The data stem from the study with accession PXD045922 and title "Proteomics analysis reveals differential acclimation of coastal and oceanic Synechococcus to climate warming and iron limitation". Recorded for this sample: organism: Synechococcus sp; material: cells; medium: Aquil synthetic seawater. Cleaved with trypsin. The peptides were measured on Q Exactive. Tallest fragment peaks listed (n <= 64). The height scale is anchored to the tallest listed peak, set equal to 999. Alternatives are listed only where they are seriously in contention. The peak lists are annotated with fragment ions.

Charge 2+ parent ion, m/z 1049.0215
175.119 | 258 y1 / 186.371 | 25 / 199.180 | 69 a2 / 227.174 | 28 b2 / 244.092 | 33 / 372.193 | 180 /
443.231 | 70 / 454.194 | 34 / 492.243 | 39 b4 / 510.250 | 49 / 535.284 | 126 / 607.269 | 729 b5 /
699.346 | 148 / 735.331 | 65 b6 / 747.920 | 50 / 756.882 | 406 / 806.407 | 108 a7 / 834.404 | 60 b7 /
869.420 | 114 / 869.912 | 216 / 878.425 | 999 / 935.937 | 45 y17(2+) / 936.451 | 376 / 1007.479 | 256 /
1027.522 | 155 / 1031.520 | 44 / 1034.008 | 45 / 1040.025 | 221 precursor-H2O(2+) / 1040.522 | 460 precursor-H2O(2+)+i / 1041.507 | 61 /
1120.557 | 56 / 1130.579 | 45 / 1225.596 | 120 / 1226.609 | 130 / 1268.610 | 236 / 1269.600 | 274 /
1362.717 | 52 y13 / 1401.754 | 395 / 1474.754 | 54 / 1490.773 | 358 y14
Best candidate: LIDQDQVPVVFGGWTSASR, carrying a sodium ion in place of a proton (+21.982 Da) at an undetermined site (prob. 40%)
Precursor neutral mass: 2096.028 Da